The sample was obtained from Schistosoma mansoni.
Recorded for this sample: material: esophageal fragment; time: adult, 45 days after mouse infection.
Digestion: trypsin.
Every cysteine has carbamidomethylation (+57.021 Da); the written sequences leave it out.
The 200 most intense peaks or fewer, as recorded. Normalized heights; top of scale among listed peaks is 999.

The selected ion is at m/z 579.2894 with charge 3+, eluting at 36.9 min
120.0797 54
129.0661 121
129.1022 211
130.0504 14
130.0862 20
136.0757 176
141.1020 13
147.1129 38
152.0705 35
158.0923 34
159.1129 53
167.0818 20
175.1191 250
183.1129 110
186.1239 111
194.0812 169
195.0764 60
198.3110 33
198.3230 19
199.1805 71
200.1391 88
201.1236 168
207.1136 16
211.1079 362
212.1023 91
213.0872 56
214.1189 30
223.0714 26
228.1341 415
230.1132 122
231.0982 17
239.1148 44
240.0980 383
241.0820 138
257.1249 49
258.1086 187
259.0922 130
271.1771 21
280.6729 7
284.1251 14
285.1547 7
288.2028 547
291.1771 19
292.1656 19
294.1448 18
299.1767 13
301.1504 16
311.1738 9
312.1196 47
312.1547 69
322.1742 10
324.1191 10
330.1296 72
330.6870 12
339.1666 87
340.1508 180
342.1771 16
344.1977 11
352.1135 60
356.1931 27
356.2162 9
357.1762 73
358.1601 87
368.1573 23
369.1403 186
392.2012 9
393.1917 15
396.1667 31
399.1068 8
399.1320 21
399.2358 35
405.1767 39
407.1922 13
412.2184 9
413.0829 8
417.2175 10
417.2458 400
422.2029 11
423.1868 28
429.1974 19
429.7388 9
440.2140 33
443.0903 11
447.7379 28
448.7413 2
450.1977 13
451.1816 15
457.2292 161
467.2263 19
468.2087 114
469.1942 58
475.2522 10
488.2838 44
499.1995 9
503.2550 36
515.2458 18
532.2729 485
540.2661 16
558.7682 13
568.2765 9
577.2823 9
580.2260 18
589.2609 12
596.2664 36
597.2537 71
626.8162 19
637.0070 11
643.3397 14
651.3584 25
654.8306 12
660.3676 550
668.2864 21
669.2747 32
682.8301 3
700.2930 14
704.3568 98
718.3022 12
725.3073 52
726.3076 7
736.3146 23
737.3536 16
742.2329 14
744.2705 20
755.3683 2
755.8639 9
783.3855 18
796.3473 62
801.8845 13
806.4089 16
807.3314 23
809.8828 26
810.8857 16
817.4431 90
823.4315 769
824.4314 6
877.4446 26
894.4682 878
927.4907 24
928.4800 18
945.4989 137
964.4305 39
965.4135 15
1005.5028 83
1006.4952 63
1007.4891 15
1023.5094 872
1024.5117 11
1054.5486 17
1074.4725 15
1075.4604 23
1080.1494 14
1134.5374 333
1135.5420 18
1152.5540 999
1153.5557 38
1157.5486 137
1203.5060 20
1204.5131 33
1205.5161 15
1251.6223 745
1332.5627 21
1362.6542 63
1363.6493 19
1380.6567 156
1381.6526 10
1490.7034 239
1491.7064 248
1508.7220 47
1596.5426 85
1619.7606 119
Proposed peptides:
#1 VQQEVEEAYKDELR [99%]
Modifications: none | Chemical formula: C74H118N20O28 | Calculated monoisotopic mass: 1734.8424 Da | Matched intensity: 73% | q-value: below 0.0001 | Precursor neutral mass: 1734.846 Da
Peaks accounted for: imm. Y (136.0757) | y1-NH3 (158.0923) | y1 (175.1191) | a2 (200.1391) | b2-NH3 (211.1079) | b2 (228.1341) | internal QE-CO (230.1132) | internal EE-CO (231.0982) | internal QE-H2O (240.0980) | internal EE-H2O (241.0820) | internal QQ (257.1249) | internal QE (258.1086) | internal EE (259.0922) | y2-NH3 (271.1771) | y2 (288.2028) | internal YK (292.1656) | internal EEA-H2O (312.1196) | y5-NH3++ (322.1742) | internal EEA (330.1296) | y5++ (330.6870) | b3-NH3 (339.1666) | internal EVE-H2O (340.1508) | b3 (356.1931) | internal QEV (357.1762) | internal EVE (358.1601) | y3-H2O (399.2358) | internal YKD (407.1922) | y6++ (412.2184) | y3 (417.2458) | internal VEEA (429.1974) | y7++ (447.7379) | b4-H2O (467.2263) | b4-NH3 (468.2087) | y8-H2O++ (503.2550) | y4-NH3 (515.2458) | y4 (532.2729) | y5-NH3 (643.3397) | y5 (660.3676) | y6-NH3 (806.4089) | y13-H2O++ (809.8828) | y6 (823.4315) | y6 13C (824.4314) | y7-NH3 (877.4446) | y7 (894.4682) | y8-H2O (1005.5028) | y8 (1023.5094) | y8 13C (1024.5117) | y9-H2O (1134.5374) | y9-H2O 13C (1135.5420) | y9 (1152.5540) | y9 13C (1153.5557) | y10 (1251.6223) | y11-H2O (1362.6542) | y11-H2O 13C (1363.6493) | y11 (1380.6567) | y11 13C (1381.6526) | y12-H2O (1490.7034) | y12-NH3 (1491.7064) | y12 (1508.7220) | y13-NH3 (1619.7606)